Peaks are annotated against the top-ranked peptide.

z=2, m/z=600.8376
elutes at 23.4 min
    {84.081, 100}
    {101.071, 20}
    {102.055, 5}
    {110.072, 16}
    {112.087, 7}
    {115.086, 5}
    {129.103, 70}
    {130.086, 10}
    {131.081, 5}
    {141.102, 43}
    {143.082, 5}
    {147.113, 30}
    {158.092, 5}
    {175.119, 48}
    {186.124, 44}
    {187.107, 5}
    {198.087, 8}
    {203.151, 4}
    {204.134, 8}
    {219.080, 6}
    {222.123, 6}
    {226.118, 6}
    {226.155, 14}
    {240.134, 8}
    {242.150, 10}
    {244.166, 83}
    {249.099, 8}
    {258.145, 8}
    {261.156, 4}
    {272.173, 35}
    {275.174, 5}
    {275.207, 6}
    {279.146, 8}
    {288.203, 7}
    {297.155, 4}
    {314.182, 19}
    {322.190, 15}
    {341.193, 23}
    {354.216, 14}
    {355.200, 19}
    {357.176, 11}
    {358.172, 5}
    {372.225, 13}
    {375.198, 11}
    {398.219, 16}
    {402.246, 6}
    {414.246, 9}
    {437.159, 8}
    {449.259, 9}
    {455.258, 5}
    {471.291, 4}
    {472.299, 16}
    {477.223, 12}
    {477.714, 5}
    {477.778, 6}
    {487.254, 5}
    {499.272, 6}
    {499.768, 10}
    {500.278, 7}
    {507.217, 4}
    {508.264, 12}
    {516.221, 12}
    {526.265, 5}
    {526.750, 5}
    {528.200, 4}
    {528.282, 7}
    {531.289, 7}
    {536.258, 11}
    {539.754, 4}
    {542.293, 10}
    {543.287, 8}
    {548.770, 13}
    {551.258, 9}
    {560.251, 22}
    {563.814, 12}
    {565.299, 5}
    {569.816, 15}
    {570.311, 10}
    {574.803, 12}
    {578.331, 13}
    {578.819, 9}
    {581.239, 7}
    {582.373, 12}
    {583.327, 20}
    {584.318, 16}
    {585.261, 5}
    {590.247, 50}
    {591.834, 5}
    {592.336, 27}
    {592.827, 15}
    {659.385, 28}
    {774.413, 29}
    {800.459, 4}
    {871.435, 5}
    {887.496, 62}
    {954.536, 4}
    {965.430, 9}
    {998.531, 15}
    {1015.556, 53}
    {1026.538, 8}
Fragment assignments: 175.119 = y1 +R, 402.246 = y3 +QV, 531.289 = y4 +E, 659.385 = y5 +K, 774.413 = y6 +D, 887.496 = y7 +L, 1015.556 = y8 +Q, 186.124 = b1 +(+57.02)-K, 314.182 = b2 +Q, 542.293 = b4 +LD, 158.092 = y1-17, 998.531 = y8-17, 499.272 = y8-18(2+), 499.768 = y8-17(2+), 297.155 = b2-17, 591.834 = precursor-18(2+), 357.176 = internal-QLD, 84.081 = Imm-K-17, 101.071 = Imm-Q, 102.055 = Imm-E, 112.087 = Imm-R-17
Candidates, best first:
- (+57.02)-KQLDKEQVR, probability 0.90
PTMs: carbamidomethylation on the N-terminus | Elemental formula: C50H89N17O17 | Calculated monoisotopic mass: 1199.6622 Da | Mass error: -1.3 ppm | Explained intensity: 33% | Backbone bonds with an ion: 7 of 8 | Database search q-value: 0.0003 | Protein's organism: Homo sapiens | Order not shown by the fragments: Q7-V8

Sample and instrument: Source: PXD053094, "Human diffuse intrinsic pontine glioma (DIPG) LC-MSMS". Species of origin: Homo sapiens. The sample was digested using trypsin. MS/MS on Q Exactive HF, fragmentation by HCD.